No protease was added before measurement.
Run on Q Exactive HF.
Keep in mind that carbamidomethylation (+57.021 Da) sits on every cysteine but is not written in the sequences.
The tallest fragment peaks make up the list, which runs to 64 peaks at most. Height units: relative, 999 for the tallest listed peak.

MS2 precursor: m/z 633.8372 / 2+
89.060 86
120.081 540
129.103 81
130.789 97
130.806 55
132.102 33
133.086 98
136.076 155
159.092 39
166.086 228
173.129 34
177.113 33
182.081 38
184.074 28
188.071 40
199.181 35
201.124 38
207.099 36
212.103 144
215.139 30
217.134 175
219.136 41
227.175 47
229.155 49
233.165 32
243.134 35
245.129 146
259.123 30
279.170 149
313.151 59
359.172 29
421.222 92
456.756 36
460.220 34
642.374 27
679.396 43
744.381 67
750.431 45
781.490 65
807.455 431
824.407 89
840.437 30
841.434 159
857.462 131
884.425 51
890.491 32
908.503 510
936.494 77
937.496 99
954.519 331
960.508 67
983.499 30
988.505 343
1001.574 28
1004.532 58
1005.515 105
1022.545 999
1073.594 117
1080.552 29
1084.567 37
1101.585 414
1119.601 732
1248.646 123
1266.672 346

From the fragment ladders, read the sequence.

For the precursor at m/z 633.8372 in charge state 2+, the neutral mass is 1265.660 Da.

With water plus a proton (19.018) as the starting point, the y ladder from the C-terminus reads:
y1 166.086: +147.068 = F
y2 279.170: +113.084 = L/I
y? 679.396: +400.226 = a stretch that the mass alone does not identify
y? 750.431: +71.035 = A
y? 807.455: +57.024 = G
y? 908.503: +101.048 = T
y? 1022.545: +114.042 = N
y? 1119.601: +97.056 = P
MH+ exceeds the last y ion by 147.07, corresponding to F

b series | from N-terminus | start H+ (1.007):
b2 245.129: +244.122 = maybe F + P, or L/I + M; order not shown
b3 359.172: +114.043 = N
b4 460.220: +101.048 = T
b? 744.381: +284.161 = maybe Q + R; order not shown
b? 857.462: +113.081 = L/I
b? 988.505: +131.043 = M
b? 1101.585: +113.080 = L/I
Difference between MH+ less water and the last b ion: 147.07 = F

Joining the ladders at b 744.381 and y 679.396: 156.10 = R

The match is the peptide FPNTGARIMLF. Its calculated mass is 1265.659 Da. Caveat: nothing in these steps tells L from I.

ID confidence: 99%
Assignments: F immonium = 120.081; y1 = 166.086; int. PN = 212.103; a2 = 217.134; b2 = 245.129; y2 = 279.170; int. PNT = 313.151; b3 = 359.172; b4 = 460.220; y5 = 679.396; b7 = 744.381; y6 = 750.431; y7 = 807.455; b8-NH3 = 840.437; b8 = 857.462; y8-H2O = 890.491; y8 = 908.503; a9 = 960.508; b9 = 988.505; y9-H2O = 1004.532; y9-NH3 = 1005.515; y9 = 1022.545; a10 = 1073.594; b10-NH3 = 1084.567; b10 = 1101.585; y10 = 1119.601; parent = 1266.672